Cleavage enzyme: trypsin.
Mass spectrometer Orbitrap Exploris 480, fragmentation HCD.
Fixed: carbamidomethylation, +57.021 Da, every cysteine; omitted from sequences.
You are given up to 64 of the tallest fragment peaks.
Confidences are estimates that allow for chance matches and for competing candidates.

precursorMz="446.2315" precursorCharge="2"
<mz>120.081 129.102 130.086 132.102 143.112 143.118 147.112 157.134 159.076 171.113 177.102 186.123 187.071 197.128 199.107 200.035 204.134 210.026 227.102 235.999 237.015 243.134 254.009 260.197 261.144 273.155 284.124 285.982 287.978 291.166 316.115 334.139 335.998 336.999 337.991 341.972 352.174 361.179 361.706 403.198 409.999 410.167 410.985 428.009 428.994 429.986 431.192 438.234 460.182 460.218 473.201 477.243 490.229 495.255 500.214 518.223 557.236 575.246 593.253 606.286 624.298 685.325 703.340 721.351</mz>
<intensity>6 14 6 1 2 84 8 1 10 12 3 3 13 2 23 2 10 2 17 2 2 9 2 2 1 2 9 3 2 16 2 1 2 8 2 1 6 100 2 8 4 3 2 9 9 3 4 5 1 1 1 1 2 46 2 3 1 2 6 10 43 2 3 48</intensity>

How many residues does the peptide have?
The peptide has 9 residues.

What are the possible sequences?
GLPEGFSGK - 99%

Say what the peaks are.
  120.08 immonium F
  129.10 y1-H2O
  130.09 y1-NH3
  143.12 a2
  147.11 y1
  159.08 internal EG-CO
  171.11 b2
  186.12 y2-H2O
  187.07 internal EG
  199.11 internal PE-CO
  204.13 y2
  227.10 internal PE
  273.16 y3-H2O
  284.12 internal PEG
  291.17 y3
  334.14 internal EGF
  352.17 y7-H2O^2
  361.18 y7^2
  431.19 internal PEGF
  438.23 y4
  477.24 y5-H2O
  495.26 y5
  518.22 internal PEGFS
  575.25 internal PEGFSG
  606.29 y6-H2O
  624.30 y6
  703.34 y7-H2O
  721.35 y7